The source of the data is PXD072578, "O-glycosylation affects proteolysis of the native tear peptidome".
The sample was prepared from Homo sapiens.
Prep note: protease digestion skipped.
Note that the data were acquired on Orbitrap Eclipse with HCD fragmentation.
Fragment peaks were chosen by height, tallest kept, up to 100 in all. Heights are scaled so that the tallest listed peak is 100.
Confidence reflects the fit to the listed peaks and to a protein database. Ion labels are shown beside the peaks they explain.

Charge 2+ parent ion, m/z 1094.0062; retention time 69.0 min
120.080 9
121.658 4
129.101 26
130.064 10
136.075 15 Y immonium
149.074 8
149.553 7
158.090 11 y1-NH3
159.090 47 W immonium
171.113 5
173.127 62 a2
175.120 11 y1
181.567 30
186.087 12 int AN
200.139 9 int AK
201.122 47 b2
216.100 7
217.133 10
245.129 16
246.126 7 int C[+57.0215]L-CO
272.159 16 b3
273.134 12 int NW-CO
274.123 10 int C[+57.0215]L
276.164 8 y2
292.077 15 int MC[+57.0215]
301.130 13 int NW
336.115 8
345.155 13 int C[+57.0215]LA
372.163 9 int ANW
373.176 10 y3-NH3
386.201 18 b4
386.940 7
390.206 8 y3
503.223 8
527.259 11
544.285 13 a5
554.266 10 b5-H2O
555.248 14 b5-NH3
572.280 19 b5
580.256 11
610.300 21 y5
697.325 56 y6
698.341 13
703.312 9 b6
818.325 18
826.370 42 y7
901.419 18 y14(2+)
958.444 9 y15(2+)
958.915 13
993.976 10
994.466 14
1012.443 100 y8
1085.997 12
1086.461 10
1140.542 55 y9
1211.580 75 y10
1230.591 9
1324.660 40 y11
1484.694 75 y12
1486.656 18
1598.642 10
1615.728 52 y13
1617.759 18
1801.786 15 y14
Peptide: SLANWMC[+57.0215]LAKWESGYNTR
Posterior probability: 99%
Mods: carbamidomethylation on C7 | Formula: C96H143N27O28S2 | Theoretical neutral mass: 2186.0037 Da | Explained intensity: 75% | Cleavages seen: 15 of 17 | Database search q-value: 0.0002 | Neutral mass: 2185.998 Da | Order not fixed by the main ion series: S1-L2, G14-Y15